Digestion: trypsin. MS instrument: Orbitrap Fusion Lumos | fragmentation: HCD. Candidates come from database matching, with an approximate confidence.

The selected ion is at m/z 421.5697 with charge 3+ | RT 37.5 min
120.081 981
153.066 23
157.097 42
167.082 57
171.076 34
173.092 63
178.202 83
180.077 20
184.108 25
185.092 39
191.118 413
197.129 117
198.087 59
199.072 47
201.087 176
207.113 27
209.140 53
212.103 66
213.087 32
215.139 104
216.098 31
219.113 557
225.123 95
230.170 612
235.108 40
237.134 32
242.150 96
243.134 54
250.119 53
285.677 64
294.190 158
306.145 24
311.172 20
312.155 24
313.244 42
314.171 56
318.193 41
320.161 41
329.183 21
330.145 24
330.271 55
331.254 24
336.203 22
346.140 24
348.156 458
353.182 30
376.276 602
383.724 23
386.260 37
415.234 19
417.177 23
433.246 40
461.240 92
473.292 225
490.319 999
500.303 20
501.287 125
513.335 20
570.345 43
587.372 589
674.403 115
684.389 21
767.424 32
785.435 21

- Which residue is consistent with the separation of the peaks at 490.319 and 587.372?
  It works out to 97.053, which fits proline (P) (residue mass 97.053).

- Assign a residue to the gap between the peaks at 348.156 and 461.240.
  Gap: 113.084 | Match: leucine or isoleucine (L/I) | Residue mass: 113.084

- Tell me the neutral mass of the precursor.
  The value is 1261.687 Da, the product of (m/z − 1.00728) and 3.

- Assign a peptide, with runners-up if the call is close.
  {"FAELQSPNK[+229.1629]": 0.99}

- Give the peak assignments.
  y1+ 376.276, y2+ 490.319, y3+ 587.372, y3++ 294.190, y4+ 674.403, b2+ 219.113, b3+ 348.156, b4+ 461.240, y2-NH3+ 473.292, y3-NH3+ 570.345, y3-NH3++ 285.677, y5-NH3+ 785.435, b3-H2O+ 330.145, a2+ 191.118, a3+ 320.161, a4+ 433.246, int(SP-CO) 157.097, int(SP-H2O) 167.082, int(AE-CO) 173.092, int(PN-CO) 184.108, int(SP) 185.092, int(QS-H2O) 198.087, int(AE) 201.087, int(PN) 212.103, int(EL-CO) 215.139, int(QS) 216.098, int(EL-H2O) 225.123, int(LQ) 242.150, int(EL) 243.134, int(LQS-H2O) 311.172, int(AEL) 314.171, int(LQS) 329.183, immonium F 120.081, whole tag 230.170

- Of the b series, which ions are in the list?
  b2, b3 and b4.

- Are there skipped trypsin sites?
  It has none.

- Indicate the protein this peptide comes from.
  Cytosolic non-specific dipeptidase (Cndp2, Q9D1A2), residues 365 to 373.